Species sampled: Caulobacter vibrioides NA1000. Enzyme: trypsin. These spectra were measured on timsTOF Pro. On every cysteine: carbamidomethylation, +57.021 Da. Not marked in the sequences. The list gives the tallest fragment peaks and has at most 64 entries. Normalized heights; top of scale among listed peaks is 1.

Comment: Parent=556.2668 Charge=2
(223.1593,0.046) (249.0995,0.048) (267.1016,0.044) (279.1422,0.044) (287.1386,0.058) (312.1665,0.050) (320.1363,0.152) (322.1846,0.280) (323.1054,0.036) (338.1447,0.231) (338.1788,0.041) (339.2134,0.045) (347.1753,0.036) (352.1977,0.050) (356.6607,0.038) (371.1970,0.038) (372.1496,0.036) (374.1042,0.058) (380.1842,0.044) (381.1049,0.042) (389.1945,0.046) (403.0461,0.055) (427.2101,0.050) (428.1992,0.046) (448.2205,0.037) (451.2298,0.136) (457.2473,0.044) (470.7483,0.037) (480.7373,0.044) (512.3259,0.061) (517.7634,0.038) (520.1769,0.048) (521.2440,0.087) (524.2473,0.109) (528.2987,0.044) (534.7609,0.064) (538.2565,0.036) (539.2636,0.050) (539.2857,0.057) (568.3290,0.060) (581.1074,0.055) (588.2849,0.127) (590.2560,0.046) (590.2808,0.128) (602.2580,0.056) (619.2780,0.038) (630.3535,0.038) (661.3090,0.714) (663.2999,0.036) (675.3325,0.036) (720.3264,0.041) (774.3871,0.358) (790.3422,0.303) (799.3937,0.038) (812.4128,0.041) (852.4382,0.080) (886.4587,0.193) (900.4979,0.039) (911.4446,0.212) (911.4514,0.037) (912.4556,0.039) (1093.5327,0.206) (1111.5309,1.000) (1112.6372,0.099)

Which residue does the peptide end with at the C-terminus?
Residue: arginine (R).

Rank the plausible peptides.
1) AEHLHSDFR | very strong, 99%

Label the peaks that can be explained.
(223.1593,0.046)[?] (249.0995,0.048)[?] (267.1016,0.044)[?] (279.1422,0.044)[?] (287.1386,0.058)[?] (312.1665,0.050)[?] (320.1363,0.152)[b3-H2O] (322.1846,0.280)[y2] (323.1054,0.036)[?] (338.1447,0.231)[b3] (338.1788,0.041)[int LHS] (339.2134,0.045)[?] (347.1753,0.036)[?] (352.1977,0.050)[?] (356.6607,0.038)[?] (371.1970,0.038)[?] (372.1496,0.036)[?] (374.1042,0.058)[?] (380.1842,0.044)[?] (381.1049,0.042)[?] (389.1945,0.046)[?] (403.0461,0.055)[?] (427.2101,0.050)[?] (428.1992,0.046)[?] (448.2205,0.037)[?] (451.2298,0.136)[b4] (457.2473,0.044)[?] (470.7483,0.037)[?] (480.7373,0.044)[?] (512.3259,0.061)[?] (517.7634,0.038)[?] (520.1769,0.048)[?] (521.2440,0.087)[?] (524.2473,0.109)[y4] (528.2987,0.044)[?] (534.7609,0.064)[?] (538.2565,0.036)[?] (539.2636,0.050)[?] (539.2857,0.057)[?] (568.3290,0.060)[?] (581.1074,0.055)[?] (588.2849,0.127)[b5] (590.2560,0.046)[?] (590.2808,0.128)[?] (602.2580,0.056)[?] (619.2780,0.038)[?] (630.3535,0.038)[?] (661.3090,0.714)[y5] (663.2999,0.036)[?] (675.3325,0.036)[b6] (720.3264,0.041)[?] (774.3871,0.358)[y6] (790.3422,0.303)[b7] (799.3937,0.038)[?] (812.4128,0.041)[?] (852.4382,0.080)[?] (886.4587,0.193)[?] (900.4979,0.039)[?] (911.4446,0.212)[?] (911.4514,0.037)[y7] (912.4556,0.039)[y7 iso1] (1093.5327,0.206)[?] (1111.5309,1.000)[precursor] (1112.6372,0.099)[?]

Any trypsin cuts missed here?
It has none.

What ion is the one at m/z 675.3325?
m/z 675.3325 corresponds to b6, i.e. the first 6 residues (AEHLHS), charge 1+.